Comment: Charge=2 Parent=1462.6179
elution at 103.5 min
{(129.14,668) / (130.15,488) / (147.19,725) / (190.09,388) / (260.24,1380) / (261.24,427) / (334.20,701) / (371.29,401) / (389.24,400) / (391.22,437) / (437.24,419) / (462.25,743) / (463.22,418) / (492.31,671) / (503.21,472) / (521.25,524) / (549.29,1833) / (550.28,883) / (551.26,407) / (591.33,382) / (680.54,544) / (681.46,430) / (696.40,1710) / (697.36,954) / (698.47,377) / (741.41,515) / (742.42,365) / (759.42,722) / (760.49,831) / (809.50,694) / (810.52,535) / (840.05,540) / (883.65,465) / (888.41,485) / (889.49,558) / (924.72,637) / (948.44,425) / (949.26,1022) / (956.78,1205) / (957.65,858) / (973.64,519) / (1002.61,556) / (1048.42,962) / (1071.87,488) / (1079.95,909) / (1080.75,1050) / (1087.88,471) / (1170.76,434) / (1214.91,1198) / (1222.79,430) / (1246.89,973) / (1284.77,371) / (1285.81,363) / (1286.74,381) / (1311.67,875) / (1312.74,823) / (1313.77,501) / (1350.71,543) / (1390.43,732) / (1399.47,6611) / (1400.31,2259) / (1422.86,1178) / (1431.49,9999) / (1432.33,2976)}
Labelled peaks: 147.19 is y1 +K, 260.24 is y2 +L, 389.24 is y3 +E, 492.31 is y4 +C, 549.29 is y5 +G, 696.40 is y6 +F, 809.50 is y7 +L, 1311.67 is y11, 948.44 is y16^2, 1079.95 is y18^2 +M(ox)D, 190.09 is b1 +(ac)-M(ox), 521.25 is b4 +EDS, 129.14 is y1-H2O, 371.29 is y3-H2O, 503.21 is b4-H2O, 550.28 is y5 M+1, 697.36 is y6 M+1, 1312.74 is y11 M+1
Likeliest peptide: (ac)-M(ox)EDSMDM(ox)DMSPLRPQNYLFGCELK
Confidence: 0.40
Lower-ranked matches: (ac)-M(ox)EDSM(ox)DMDMSPLRPQNYLFGCELK 0.35; (ac)-M(ox)EDSMDMDM(ox)SPLRPQNYLFGCELK 0.25
Too few site-determining ions to place the modification firmly.
Source protein: Nucleophosmin (NPM1, P06748)

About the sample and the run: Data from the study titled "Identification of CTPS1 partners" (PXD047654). Sample source (organism): Homo sapiens. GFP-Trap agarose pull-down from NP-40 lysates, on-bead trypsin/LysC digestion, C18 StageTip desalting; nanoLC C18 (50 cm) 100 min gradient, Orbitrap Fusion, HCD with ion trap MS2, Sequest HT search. Enzyme used for proteolysis: trypsin. Spectra were acquired by HCD fragmentation; the instrument was Orbitrap Fusion. Expect fragment mass errors of up to 0.5 m/z.